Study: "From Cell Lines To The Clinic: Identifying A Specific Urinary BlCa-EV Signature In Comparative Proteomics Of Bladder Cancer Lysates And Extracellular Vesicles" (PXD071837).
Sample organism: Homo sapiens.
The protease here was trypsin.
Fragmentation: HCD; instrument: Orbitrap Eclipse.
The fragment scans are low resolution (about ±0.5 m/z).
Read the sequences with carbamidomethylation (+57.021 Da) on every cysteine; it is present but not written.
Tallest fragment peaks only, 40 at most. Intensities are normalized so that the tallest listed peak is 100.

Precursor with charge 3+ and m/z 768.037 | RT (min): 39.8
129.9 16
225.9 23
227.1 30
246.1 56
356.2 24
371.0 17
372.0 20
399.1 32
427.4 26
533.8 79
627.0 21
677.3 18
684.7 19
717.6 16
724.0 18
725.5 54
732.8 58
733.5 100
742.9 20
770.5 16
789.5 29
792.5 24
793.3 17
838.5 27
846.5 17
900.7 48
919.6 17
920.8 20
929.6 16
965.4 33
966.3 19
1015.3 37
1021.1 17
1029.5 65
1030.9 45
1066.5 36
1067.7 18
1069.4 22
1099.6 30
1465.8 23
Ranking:
* APEEQGLLPN(deam)GEPSQHSSAPQK: 0.90
Formula: C97H152N28O37
Species: Homo sapiens
Precursor neutral mass: 2301.089 Da
Peak assignments: y3 372.0; b4 427.4; y10^2+ 533.8; y12^2+ 627.0; y13^2+ 684.7; y14-H2O^2+ 724.0; b7 725.5; y14^2+ 732.8; y15^2+ 789.5; b8 838.5; y18-H2O^2+ 929.6; y10 1066.5